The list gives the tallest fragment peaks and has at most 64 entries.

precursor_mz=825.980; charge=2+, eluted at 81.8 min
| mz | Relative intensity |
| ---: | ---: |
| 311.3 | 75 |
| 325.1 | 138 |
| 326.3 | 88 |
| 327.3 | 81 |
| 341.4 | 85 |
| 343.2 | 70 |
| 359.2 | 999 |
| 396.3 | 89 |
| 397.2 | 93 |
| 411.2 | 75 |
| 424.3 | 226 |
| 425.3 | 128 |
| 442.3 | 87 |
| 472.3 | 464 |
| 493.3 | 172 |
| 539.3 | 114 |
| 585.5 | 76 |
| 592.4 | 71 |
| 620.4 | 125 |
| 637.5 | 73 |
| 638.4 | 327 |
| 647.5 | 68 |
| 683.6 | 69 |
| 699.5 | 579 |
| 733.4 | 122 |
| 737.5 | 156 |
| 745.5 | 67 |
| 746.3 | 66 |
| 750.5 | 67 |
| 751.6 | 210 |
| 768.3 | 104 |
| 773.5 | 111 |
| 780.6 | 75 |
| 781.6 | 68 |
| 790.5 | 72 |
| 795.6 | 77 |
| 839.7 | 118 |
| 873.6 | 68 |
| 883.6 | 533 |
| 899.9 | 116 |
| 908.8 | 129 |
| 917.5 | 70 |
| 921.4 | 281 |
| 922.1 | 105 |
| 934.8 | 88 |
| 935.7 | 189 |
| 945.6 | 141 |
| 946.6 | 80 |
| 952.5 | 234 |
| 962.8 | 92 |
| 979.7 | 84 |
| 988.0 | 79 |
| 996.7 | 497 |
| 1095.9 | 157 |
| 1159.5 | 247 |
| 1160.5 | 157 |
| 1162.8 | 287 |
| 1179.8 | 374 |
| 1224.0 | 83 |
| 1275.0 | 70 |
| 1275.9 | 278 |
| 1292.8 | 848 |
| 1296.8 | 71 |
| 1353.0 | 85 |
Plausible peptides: {"[Carbamidomethyl]-QLEQVIAINLLPSR": "65%", "QLE[Carbamidomethyl]QVIAINLLPSR": "10%"}
Neutral mass: 1649.945 Da
Labelled peaks for the first candidate: 359.2 y(3) | 1292.8 b(11) | 699.5 y(6) | 883.6 y(8) | 996.7 y(9) | 472.3 y(4) | 1179.8 b(10) | 638.4 b(5)-NH3 | 1162.8 b(10)-NH3 | 952.5 b(8) | 751.6 b(6)-NH3 | 935.7 b(8)-NH3 | 1095.9 y(10) | 733.4 y(13) 2+ | 839.7 b(7) | 539.3 b(4)-NH3 | 768.3 b(6) | 442.3 y(8) 2+ | 1353.0 y(12) | 979.7 y(9)-NH3 | 795.6 y(7)-NH3 | 585.5 y(5) | 411.2 b(3)-NH3 | 637.5 b(5)-H2O | 1275.0 b(11)-H2O | 750.5 b(6)-H2O

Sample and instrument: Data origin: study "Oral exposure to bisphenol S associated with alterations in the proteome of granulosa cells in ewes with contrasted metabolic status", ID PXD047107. The sample originates from Ovis aries. Peptides were generated by digestion with trypsin. Spectra were acquired on LTQ Orbitrap Velos. MS2 resolution: low (0.5 m/z tolerance).